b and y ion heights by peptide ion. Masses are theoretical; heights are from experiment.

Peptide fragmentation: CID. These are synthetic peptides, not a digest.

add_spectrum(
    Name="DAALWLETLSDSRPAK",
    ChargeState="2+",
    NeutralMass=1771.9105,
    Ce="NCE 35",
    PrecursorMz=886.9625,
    peaks=[
    (258.108, 6, "b3+"),
    (315.203, 10, "y3+"),
    (371.193, 11, "b4+"),
    (471.304, 4, "y4+"),
    (487.767, 2, "y9++"),
    (552.288, 3, "y10++"),
    (557.272, 20, "b5+"),
    (558.336, 100, "y5+"),
    (608.830, 4, "y11++"),
    (670.356, 19, "b6+"),
    (673.363, 23, "y6+"),
    (701.870, 42, "y12++"),
    (729.865, 49, "b13++"),
    (758.412, 29, "y13++"),
    (760.395, 68, "y7+"),
    (793.930, 19, "y14++"),
    (799.398, 14, "b7+"),
    (813.910, 2, "b15++"),
    (829.449, 42, "y15++"),
    (873.479, 29, "y8+"),
    (900.446, 11, "b8+"),
    (974.527, 69, "y9+"),
    (1013.530, 14, "b9+"),
    (1100.562, 6, "b10+"),
    (1103.569, 83, "y10+"),
    (1215.589, 6, "b11+"),
    (1216.653, 87, "y11+"),
    (1402.733, 47, "y12+"),
    (1458.722, 35, "b13+"),
    (1515.817, 3, "y13+"),
    (1626.812, 9, "b15+")
]
)

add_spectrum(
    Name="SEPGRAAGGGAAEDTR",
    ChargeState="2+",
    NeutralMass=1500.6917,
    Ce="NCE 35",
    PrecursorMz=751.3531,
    peaks=[
    (276.167, 44, "y2+"),
    (391.194, 3, "y3+"),
    (527.257, 2, "b5+"),
    (566.279, 1, "y12++"),
    (598.294, 2, "b6+"),
    (613.773, 3, "b14++"),
    (643.316, 94, "y14++"),
    (662.310, 1, "y6+"),
    (669.331, 2, "b7+"),
    (719.332, 4, "y7+"),
    (833.375, 4, "y9+"),
    (840.396, 1, "b10+"),
    (904.412, 4, "y10+"),
    (975.449, 6, "y11+"),
    (982.470, 1, "b12+"),
    (1111.513, 6, "b13+"),
    (1226.540, 100, "b14+"),
    (1327.587, 1, "b15+")
]
)

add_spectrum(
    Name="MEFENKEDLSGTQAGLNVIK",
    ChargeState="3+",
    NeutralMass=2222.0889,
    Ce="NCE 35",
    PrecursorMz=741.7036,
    peaks=[
    (260.197, 7, "y2+"),
    (261.090, 13, "b2+"),
    (357.729, 4, "y7++"),
    (359.265, 7, "y3+"),
    (390.173, 1, "b6++"),
    (408.159, 6, "b3+"),
    (421.758, 5, "y8++"),
    (454.695, 4, "b7++"),
    (472.282, 8, "y9++"),
    (473.308, 24, "y4+"),
    (500.793, 5, "y10++"),
    (512.208, 5, "b8++"),
    (537.201, 8, "b4+"),
    (544.309, 7, "y11++"),
    (568.750, 9, "b9++"),
    (586.392, 13, "y5+"),
    (600.851, 8, "y12++"),
    (612.266, 15, "b10++"),
    (640.777, 6, "b11++"),
    (643.414, 100, "y6+"),
    (651.244, 11, "b5+"),
    (658.364, 6, "y13++"),
    (691.301, 25, "b12++"),
    (714.451, 86, "y7+"),
    (755.330, 21, "b13++"),
    (779.339, 7, "b6+"),
    (786.933, 3, "y15++"),
    (790.849, 78, "b14++"),
    (819.359, 16, "b15++"),
    (842.509, 34, "y8+"),
    (843.955, 22, "y16++"),
    (875.901, 34, "b16++"),
    (908.382, 14, "b7+"),
    (932.923, 10, "b17++"),
    (943.557, 16, "y9+"),
    (982.010, 79, "y18++"),
    (1000.579, 19, "y10+"),
    (1023.409, 15, "b8+"),
    (1038.999, 81, "b19++"),
    (1046.531, 7, "y19++"),
    (1087.611, 11, "y11+"),
    (1136.493, 28, "b9+"),
    (1223.525, 17, "b10+"),
    (1280.546, 4, "b11+"),
    (1381.594, 3, "b12+")
]
)

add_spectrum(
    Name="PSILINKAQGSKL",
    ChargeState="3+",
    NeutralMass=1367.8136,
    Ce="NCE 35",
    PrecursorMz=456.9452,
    peaks=[
    (185.092, 13, "b2+"),
    (260.197, 2, "y2+"),
    (298.176, 13, "b3+"),
    (302.177, 3, "y6++"),
    (366.224, 3, "y7++"),
    (404.250, 13, "y4+"),
    (411.260, 15, "b4+"),
    (419.263, 23, "b8++"),
    (423.246, 20, "y8++"),
    (479.788, 48, "y9++"),
    (483.293, 3, "b9++"),
    (524.344, 7, "b5+"),
    (532.309, 7, "y5+"),
    (536.330, 90, "y10++"),
    (555.319, 8, "b11++"),
    (592.872, 100, "y11++"),
    (603.346, 13, "y6+"),
    (619.367, 15, "b12++"),
    (636.388, 50, "y12++"),
    (638.387, 3, "b6+"),
    (731.441, 3, "y7+"),
    (766.482, 3, "b7+"),
    (845.484, 5, "y8+"),
    (958.568, 3, "y9+")
]
)

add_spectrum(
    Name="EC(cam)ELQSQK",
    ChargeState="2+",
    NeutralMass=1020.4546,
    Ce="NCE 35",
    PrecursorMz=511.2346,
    peaks=[
    (147.113, 3, "y1+"),
    (275.171, 6, "y2+"),
    (290.081, 5, "b2+"),
    (362.203, 100, "y3+"),
    (366.698, 2, "y6++"),
    (419.123, 3, "b3+"),
    (446.713, 3, "y7++"),
    (490.262, 86, "y4+"),
    (603.346, 32, "y5+"),
    (660.266, 3, "b5+"),
    (732.389, 26, "y6+"),
    (875.356, 3, "b7+")
]
)

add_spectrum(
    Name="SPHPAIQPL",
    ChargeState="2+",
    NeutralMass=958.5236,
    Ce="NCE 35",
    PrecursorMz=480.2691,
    peaks=[
    (229.155, 83, "y2+"),
    (322.151, 3, "b3+"),
    (357.213, 7, "y3+"),
    (366.195, 4, "b7++"),
    (388.227, 2, "y7++"),
    (414.722, 12, "b8++"),
    (419.204, 2, "b4+"),
    (436.753, 4, "y8++"),
    (470.297, 4, "y4+"),
    (603.325, 11, "b6+"),
    (638.387, 2, "y6+"),
    (731.383, 100, "b7+")
]
)

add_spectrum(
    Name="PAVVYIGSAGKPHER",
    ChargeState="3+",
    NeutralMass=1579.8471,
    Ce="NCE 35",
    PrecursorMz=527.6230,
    peaks=[
    (169.097, 10, "b2+"),
    (175.119, 2, "y1+"),
    (268.166, 11, "b3+"),
    (269.640, 3, "y4++"),
    (362.198, 2, "y6++"),
    (367.234, 5, "b4+"),
    (397.717, 2, "y7++"),
    (441.220, 3, "y3+"),
    (469.744, 13, "y9++"),
    (522.298, 5, "b11++"),
    (538.273, 16, "y4+"),
    (607.817, 43, "y11++"),
    (643.381, 4, "b6+"),
    (657.352, 60, "y12++"),
    (666.368, 2, "y5+"),
    (700.403, 1, "b7+"),
    (703.875, 4, "b14++"),
    (706.886, 100, "y13++"),
    (723.390, 4, "y6+"),
    (742.404, 39, "y14++"),
    (794.427, 1, "y7+"),
    (881.459, 1, "y8+"),
    (938.480, 2, "y9+")
]
)

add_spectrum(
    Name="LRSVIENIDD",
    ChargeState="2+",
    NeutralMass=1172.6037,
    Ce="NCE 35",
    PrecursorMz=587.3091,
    peaks=[
    (249.072, 23, "y2+"),
    (270.192, 3, "b2+"),
    (357.224, 2, "b3+"),
    (362.156, 5, "y3+"),
    (406.735, 6, "b7++"),
    (456.293, 10, "b4+"),
    (463.277, 26, "b8++"),
    (476.199, 8, "y4+"),
    (520.790, 100, "b9++"),
    (530.767, 2, "y9++"),
    (569.377, 50, "b5+"),
    (605.241, 11, "y5+"),
    (698.420, 19, "b6+"),
    (718.325, 5, "y6+"),
    (812.462, 21, "b7+"),
    (904.426, 2, "y8+"),
    (925.547, 61, "b8+"),
    (1040.573, 3, "b9+")
]
)

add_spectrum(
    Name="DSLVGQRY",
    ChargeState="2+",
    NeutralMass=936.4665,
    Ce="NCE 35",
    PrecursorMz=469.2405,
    peaks=[
    (182.081, 7, "y1+"),
    (203.066, 3, "b2+"),
    (316.150, 27, "b3+"),
    (338.182, 5, "y2+"),
    (368.211, 13, "y6++"),
    (378.704, 5, "b7++"),
    (411.727, 2, "y7++"),
    (415.219, 51, "b4+"),
    (523.262, 100, "y4+"),
    (600.299, 2, "b6+"),
    (622.331, 40, "y5+"),
    (735.415, 5, "y6+"),
    (756.400, 8, "b7+")
]
)